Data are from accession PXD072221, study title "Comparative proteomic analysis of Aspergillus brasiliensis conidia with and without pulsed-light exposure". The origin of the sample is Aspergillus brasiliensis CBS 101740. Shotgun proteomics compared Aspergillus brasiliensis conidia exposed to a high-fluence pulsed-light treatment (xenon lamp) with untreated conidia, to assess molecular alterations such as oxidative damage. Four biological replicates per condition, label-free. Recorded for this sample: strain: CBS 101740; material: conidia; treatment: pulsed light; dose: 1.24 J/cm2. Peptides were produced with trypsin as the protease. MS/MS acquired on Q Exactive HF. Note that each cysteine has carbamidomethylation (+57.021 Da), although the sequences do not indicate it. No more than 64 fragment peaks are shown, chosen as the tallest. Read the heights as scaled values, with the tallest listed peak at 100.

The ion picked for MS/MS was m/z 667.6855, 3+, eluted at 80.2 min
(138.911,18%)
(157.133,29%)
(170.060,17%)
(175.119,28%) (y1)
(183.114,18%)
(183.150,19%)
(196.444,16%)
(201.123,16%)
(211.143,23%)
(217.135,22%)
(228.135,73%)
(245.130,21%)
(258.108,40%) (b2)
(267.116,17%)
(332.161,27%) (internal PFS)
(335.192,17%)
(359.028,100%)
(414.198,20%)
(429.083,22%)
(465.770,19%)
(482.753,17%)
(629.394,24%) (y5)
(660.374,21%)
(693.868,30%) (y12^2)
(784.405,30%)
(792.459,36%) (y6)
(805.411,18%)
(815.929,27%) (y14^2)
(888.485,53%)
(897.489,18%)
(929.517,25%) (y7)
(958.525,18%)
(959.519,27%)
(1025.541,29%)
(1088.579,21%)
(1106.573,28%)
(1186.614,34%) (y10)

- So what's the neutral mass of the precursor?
  Mass (neutral) 2000.035 Da, computed as (m/z − 1.00728) × 3.

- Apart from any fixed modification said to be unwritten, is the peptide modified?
  Negative.

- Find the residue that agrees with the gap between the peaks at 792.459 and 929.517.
  For a gap of 137.058, the match is histidine (H), with residue mass 137.059.

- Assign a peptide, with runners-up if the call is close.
  QELPFSLADAHYDLLIR
ID confidence: near certain